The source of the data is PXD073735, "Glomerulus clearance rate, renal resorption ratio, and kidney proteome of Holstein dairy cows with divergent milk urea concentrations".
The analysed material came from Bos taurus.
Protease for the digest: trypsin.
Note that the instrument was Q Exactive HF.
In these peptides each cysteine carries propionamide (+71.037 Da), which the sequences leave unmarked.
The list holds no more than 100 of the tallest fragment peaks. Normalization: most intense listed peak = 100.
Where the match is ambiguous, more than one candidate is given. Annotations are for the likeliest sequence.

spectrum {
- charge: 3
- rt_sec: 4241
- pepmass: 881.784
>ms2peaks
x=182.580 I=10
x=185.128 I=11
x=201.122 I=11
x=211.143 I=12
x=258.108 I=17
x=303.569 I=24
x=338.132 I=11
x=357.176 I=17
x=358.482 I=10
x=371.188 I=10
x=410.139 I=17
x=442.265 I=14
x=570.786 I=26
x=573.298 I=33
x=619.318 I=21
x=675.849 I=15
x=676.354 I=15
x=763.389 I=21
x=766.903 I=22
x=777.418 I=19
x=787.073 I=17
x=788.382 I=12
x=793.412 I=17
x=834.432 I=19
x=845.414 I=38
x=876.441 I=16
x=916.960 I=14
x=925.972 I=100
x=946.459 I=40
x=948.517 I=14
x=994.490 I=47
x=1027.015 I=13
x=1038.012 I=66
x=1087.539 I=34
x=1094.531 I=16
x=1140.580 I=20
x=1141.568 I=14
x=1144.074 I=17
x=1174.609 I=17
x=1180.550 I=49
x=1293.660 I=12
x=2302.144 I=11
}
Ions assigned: 573.298 is y5 | 788.382 is y7 | 845.414 is y8 | 946.459 is y9 | 1180.550 is y11 | 1293.660 is y12 | 925.972 is y17(2+) | 994.490 is y18(2+) | 1038.012 is y19(2+) | 1087.539 is y20(2+) | 1144.074 is y21(2+) | 357.176 is b4 | 793.412 is b8 | 1140.580 is b11 | 570.786 is b11(2+) | 619.318 is b12(2+) | 675.849 is b13(2+) | 916.960 is y17-H2O(2+) | 766.903 is b15-H2O(2+) | 1027.015 is b20-H2O(2+) | 185.128 is internal-AL | 201.122 is internal-IS | 211.143 is internal-PL | 258.108 is internal-GEA | 676.354 is b13(2+) isotope
Candidate sequences: {"VGEALVSHPEVPLISFTGSQPTAER with a sodium ion in place of a proton (+21.982 Da); the site is not settled": 0.90}
Protein: 2-aminomuconic semialdehyde dehydrogenase (ALDH8A1, Q0P5F9)
Position in protein: 214-238
Species: Bos taurus
Precursor neutral mass: 2642.330 Da